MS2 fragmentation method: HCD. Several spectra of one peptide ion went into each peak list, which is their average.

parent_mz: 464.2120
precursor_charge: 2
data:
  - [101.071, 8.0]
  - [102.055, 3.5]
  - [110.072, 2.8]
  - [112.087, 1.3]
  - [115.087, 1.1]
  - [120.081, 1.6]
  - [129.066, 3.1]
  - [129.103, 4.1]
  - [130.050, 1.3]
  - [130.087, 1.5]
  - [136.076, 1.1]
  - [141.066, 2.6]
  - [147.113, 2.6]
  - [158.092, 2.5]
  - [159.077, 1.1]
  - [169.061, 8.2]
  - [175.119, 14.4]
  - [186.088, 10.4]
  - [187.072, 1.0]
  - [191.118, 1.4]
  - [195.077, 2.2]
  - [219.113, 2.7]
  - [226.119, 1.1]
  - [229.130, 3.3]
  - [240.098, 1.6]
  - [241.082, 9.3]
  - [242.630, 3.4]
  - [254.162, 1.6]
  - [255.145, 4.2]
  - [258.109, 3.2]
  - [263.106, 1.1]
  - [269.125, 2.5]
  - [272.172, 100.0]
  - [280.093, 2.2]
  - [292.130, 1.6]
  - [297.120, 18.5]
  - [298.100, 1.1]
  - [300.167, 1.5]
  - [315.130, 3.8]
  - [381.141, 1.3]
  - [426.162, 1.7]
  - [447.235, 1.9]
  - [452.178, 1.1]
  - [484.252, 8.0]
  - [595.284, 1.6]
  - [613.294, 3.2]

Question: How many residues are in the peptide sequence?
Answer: Its length is 8 residues.

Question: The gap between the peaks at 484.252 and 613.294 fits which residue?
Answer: The gap is 129.042, which matches glutamate (E), residue mass 129.043.

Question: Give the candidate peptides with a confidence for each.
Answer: EGQEPDPR [secure, 99%]

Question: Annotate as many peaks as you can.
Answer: 101.071: immonium Q, 102.055: a1, 112.087: immonium R-NH3, 158.092: y1-NH3, 159.077: a2, 169.061: b2-H2O, 175.119: y1, 186.088: internal GQ, 187.072: b2, 240.098: internal QE-H2O, 242.630: y4²⁺, 254.162: y2-H2O, 255.145: y2-NH3, 258.109: internal QE, 272.172: y2, 297.120: b3-H2O, 315.130: b3, 426.162: b4-H2O, 484.252: y4, 595.284: y5-H2O, 613.294: y5